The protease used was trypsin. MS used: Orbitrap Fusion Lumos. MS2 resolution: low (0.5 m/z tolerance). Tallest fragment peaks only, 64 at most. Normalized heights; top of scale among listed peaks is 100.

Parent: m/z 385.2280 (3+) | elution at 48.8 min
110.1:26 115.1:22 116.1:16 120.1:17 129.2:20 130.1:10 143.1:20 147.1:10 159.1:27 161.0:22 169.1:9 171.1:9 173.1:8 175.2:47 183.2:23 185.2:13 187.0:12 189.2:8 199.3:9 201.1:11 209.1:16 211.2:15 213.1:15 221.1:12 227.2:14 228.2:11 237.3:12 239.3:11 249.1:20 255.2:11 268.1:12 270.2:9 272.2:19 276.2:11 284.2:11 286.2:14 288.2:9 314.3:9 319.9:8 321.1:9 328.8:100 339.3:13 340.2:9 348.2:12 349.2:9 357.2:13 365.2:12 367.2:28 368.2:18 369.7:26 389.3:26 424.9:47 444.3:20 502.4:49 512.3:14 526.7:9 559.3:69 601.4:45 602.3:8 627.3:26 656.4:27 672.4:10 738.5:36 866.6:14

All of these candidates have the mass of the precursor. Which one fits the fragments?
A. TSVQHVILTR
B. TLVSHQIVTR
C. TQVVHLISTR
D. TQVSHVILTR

Select A (TSVQHVILTR). For the b and y ions, the match counts are 11 for A, 4 for B, 5 for C and 9 for D.

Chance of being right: 99%
Peak identities: 110.1 [imm. H]; 171.1 [b2-H2O]; 175.2 [y1]; 189.2 [b2]; 270.2 [b3-H2O]; 276.2 [y2]; 288.2 [b3]; 369.7 [y6 2+]; 389.3 [y3]; 424.9 [y7-H2O 2+]; 502.4 [y4]; 601.4 [y5]; 602.3 [y5 M+1]; 738.5 [y6]; 866.6 [y7]